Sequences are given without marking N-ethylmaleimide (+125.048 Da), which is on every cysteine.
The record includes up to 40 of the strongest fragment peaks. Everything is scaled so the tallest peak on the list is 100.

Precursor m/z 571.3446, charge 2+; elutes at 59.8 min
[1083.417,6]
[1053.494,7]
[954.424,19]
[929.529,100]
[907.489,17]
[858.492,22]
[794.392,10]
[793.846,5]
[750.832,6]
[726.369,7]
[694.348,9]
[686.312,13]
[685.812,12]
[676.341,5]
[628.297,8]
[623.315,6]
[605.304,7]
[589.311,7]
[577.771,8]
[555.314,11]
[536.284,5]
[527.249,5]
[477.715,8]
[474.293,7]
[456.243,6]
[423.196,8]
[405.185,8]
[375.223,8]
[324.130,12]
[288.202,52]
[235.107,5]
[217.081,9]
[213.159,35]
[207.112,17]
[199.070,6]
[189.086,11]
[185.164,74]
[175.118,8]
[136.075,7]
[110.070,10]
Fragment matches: 375.223 (y3) | 474.293 (y4) | 858.492 (y8) | 929.529 (y9) | 213.159 (b2) | 456.243 (b5) | 555.314 (b6) | 185.164 (a2)
Possible sequences:
* VIAGDVIVIDK	99%
Calculated mass: 1140.6754 Da; Precursor error: -0.7 ppm; Bond coverage: 6 of 10; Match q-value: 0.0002; Precursor neutral mass: 1140.675 Da; Stretches of unproven order: V1-I2, G4-D5, I9-K11

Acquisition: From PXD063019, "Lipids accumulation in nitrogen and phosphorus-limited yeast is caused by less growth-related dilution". Organisms in this study: Yarrowia lipolytica and Rhodotorula toruloides. Proteins were subjected to digestion with trypsin. Ions fragmented via HCD.